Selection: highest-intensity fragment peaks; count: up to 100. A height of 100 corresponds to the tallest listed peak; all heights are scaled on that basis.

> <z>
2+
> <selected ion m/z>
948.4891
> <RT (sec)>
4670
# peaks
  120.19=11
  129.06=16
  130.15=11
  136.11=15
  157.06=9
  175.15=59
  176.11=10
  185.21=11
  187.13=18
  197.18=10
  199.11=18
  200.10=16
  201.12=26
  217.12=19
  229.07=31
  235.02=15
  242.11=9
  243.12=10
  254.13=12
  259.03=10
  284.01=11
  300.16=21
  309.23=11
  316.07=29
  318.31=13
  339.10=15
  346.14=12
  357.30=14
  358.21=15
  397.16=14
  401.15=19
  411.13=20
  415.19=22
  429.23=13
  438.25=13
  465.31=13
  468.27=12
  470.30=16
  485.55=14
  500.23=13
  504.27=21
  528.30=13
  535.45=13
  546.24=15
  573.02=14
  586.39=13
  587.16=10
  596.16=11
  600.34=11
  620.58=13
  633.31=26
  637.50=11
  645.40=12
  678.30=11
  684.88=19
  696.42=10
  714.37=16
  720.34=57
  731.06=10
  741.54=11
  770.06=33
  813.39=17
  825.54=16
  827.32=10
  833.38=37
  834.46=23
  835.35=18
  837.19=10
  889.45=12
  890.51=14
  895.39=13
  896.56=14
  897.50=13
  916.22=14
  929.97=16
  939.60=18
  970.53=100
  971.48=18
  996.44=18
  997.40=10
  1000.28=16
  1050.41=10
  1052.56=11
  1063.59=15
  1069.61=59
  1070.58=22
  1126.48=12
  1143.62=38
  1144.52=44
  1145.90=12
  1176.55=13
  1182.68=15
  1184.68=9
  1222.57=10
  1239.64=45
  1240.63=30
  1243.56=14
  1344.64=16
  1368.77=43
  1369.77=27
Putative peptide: VEEGIEGLVHISELSER (confidence 99%)
Molecular formula: C81H134N22O30
Theoretical neutral mass: 1894.9636 Da
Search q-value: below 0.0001
Protein's organism: Mycolicibacterium smegmatis
Residues whose order the peaks leave open: V1-E2, L14-E16
Identified fragments: y8 at 970.53, y1 at 175.15, y9 at 1069.61, y6 at 720.34, y11 at 1239.64, y12 at 1368.77, y7 at 833.38, y14^2 at 770.06, b2 at 229.07, y11 13C at 1240.63, y12 13C at 1369.77, y5 at 633.31, a2 at 201.12, y7 13C at 834.46, y9 13C at 1070.58, b4 at 415.19, y4 at 504.27, y12^2 at 684.88, y8 13C at 971.48, parent-H2O^2 at 939.60, b7 at 714.37, y10 at 1182.68, b10 at 1063.59, b3 at 358.21, b4-H2O at 397.16, y9^2 at 535.45, b5 at 528.30, a5 at 500.23, b11 at 1176.55, y13^2 at 741.54, y9-NH3 at 1052.56, b8 at 827.32, y1-H2O at 157.06

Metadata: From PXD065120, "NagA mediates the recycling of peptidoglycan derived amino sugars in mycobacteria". The sample was sourced from Mycolicibacterium smegmatis. Recorded for this sample: material: whole cells; medium: Middlebrook 7H9; time: mid-exponential phase (OD600 0.8); genotype: nagA deletion mutant. Protease used: trypsin. MS/MS acquired on Orbitrap Fusion. MS2 resolution: low (0.5 m/z tolerance).